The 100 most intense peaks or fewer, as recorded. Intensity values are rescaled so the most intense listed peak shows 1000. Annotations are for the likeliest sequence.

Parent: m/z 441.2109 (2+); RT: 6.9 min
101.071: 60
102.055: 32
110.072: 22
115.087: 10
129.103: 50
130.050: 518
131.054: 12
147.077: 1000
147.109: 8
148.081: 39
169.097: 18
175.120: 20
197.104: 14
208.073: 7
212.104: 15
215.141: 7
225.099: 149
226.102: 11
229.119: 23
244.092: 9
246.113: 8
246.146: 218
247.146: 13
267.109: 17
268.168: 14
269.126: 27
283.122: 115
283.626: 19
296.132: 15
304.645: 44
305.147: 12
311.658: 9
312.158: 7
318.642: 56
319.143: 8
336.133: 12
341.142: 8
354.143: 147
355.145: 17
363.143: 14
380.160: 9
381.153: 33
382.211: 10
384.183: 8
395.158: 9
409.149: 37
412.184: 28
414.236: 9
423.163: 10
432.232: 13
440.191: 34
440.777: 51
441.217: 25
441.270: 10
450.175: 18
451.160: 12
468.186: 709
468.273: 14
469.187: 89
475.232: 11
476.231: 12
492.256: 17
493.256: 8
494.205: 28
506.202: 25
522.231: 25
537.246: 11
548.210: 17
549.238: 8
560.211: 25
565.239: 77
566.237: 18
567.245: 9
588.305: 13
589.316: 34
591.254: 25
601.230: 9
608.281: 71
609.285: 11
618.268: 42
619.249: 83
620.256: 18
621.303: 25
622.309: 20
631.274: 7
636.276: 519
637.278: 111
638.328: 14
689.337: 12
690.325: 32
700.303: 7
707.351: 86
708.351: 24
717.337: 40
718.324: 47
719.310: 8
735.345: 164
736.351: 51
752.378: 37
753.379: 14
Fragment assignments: imm(Q) 101.071; imm(E) 102.055; imm(H) 110.072; y1-NH3 130.050; y1-NH3 iso1 131.054; y1 147.077; y1 iso1 148.081; internal PA 169.097; a2 197.104; internal NP 212.104; b2 225.099; b2 iso1 226.102; y2-NH3 229.119; internal EN 244.092; y2 246.146; internal HE 267.109; internal PAV 268.168; b5 2+ 283.122; b5 2+ iso1 283.626; b6 2+ 318.642; b6 2+ iso1 319.143; b3-H2O 336.133; b3 354.143; b3 iso1 355.145; internal HEN-H2O 363.143; internal HEN 381.153; internal NPAV 382.211; internal ENPA 412.184; y4 414.236; a4 440.191; b4-H2O 450.175; b4-NH3 451.160; b4 468.186; b4 iso1 469.187; a5 537.246; b5-NH3 548.210; b5 565.239; a6 608.281; a6 iso1 609.285; b6-H2O 618.268; b6-NH3 619.249; b6-NH3 iso1 620.256; b6 636.276; b6 iso1 637.278; a7 707.351; a7 iso1 708.351; b7-H2O 717.337; b7-NH3 718.324; b7 735.345; b7 iso1 736.351
Top hit: SHENPAVQ, almost certain, 99%
Formula: C36H56N12O14
Error: +3.8 ppm
Specificity: one end was not made by the enzyme
Residues the ladder does not order: S1-H2

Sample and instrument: Species: Desulfofundulus sp. TPOSR. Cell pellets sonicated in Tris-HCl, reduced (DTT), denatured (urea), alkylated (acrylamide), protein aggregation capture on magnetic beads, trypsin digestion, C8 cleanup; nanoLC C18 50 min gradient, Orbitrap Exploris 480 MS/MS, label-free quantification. Recorded for this sample: strain: TPOSR (DSM 110707); genome: GCF_011393055.1; material: cells; treatment: methanol (20 mM) as electron donor; time: mid-exponential phase. The proteins underwent trypsin digestion. For these measurements the instrument was Orbitrap Exploris 480 and fragmentation was done by HCD.